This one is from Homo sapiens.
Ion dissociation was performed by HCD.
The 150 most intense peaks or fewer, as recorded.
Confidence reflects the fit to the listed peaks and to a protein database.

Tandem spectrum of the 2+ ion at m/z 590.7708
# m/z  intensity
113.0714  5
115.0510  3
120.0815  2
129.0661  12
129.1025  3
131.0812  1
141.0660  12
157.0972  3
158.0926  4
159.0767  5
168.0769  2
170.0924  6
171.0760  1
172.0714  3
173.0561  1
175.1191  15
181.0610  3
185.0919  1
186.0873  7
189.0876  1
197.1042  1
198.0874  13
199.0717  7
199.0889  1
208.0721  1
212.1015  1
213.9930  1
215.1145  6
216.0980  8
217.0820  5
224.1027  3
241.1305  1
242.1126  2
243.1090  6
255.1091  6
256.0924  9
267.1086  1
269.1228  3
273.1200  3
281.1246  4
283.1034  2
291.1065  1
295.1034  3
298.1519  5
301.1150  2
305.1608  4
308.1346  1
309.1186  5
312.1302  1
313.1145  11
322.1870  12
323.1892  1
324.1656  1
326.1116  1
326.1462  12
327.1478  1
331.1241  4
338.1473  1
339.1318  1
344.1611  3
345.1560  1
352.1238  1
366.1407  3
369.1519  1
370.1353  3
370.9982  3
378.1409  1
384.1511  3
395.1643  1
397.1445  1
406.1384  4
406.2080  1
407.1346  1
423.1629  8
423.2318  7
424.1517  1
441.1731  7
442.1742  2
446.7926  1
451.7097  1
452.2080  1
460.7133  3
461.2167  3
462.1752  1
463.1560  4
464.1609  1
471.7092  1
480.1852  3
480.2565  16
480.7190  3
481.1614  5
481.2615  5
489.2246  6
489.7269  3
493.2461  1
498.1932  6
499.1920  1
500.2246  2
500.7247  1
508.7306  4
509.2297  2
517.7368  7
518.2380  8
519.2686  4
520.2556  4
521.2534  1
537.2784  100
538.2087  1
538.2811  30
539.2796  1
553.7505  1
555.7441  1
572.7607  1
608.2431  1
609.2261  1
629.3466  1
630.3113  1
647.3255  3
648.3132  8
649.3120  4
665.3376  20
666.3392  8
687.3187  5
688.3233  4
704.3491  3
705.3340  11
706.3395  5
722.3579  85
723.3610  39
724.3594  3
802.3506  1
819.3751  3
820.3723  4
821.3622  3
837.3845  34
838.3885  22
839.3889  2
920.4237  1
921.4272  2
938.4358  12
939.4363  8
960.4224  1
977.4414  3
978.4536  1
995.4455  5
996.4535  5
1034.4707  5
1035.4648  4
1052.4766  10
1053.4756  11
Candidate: GAGGTDGQGGTFR, very high, 99%
Chemical formula: C47H73N17O19
Protein match: DnaJ homolog subfamily B member 4 (DNAJB4, Q9UDY4)
Position in protein: 75-87
Taxon: Homo sapiens
Precursor neutral mass: 1179.527 Da
Residues the ladder does not order: G1-A2
Fragment matches:
m/z 115.0510: GG internal
m/z 120.0815: immonium F
m/z 129.0661: b2+
m/z 131.0812: GT-CO internal
m/z 141.0660: GT-H2O internal
m/z 158.0926: a3+
m/z 159.0767: GT internal
m/z 168.0769: b3-H2O+
m/z 173.0561: DG internal
m/z 175.1191: y1+
m/z 186.0873: b3+
m/z 189.0876: TD-CO internal
m/z 198.0874: GGT-H2O internal
m/z 199.0717: TD-H2O internal
m/z 199.0889: GGT-H2O internal M+1
m/z 215.1145: a4+
m/z 216.0980: GGT internal
m/z 217.0820: TD internal
m/z 243.1090: b4+
m/z 301.1150: DGQ internal
m/z 305.1608: y2-NH3+
m/z 322.1870: y2+
m/z 323.1892: y2+ M+1
m/z 324.1656: y6-H2O++
m/z 326.1462: b5-H2O+
m/z 327.1478: b5-H2O+ M+1
m/z 331.1241: GGTD internal
m/z 406.2080: y3-NH3+
m/z 423.2318: y3+
m/z 441.1731: b6-H2O+
m/z 442.1742: b6-H2O+ M+1
m/z 460.7133: y9-H2O++
m/z 461.2167: y9-H2O++ M+1
m/z 480.2565: y4+
m/z 481.2615: y4+ M+1
m/z 489.2246: y10-H2O++
m/z 489.7269: y10-H2O++ M+1
m/z 498.1932: b7-H2O+
m/z 499.1920: b7-H2O+ M+1
m/z 517.7368: y11-H2O++
m/z 518.2380: y11-H2O++ M+1
m/z 519.2686: y5-H2O+
m/z 520.2556: y5-NH3+
m/z 537.2784: y5+
m/z 538.2811: y5+ M+1
m/z 539.2796: y5+ M+2
m/z 553.7505: y12-NH3++
m/z 647.3255: y6-H2O+
m/z 648.3132: y6-NH3+
m/z 649.3120: y6-NH3+ M+1
m/z 665.3376: y6+
m/z 666.3392: y6+ M+1
m/z 704.3491: y7-H2O+
m/z 705.3340: y7-NH3+
m/z 706.3395: y7-NH3+ M+1
m/z 722.3579: y7+
m/z 723.3610: y7+ M+1
m/z 724.3594: y7+ M+2
m/z 819.3751: y8-H2O+
m/z 837.3845: y8+
m/z 838.3885: y8+ M+1
m/z 839.3889: y8+ M+2
m/z 920.4237: y9-H2O+
m/z 938.4358: y9+
m/z 939.4363: y9+ M+1
m/z 977.4414: y10-H2O+
m/z 995.4455: y10+
m/z 996.4535: y10+ M+1
m/z 1034.4707: y11-H2O+
m/z 1035.4648: y11-H2O+ M+1
m/z 1052.4766: y11+
m/z 1053.4756: y11+ M+1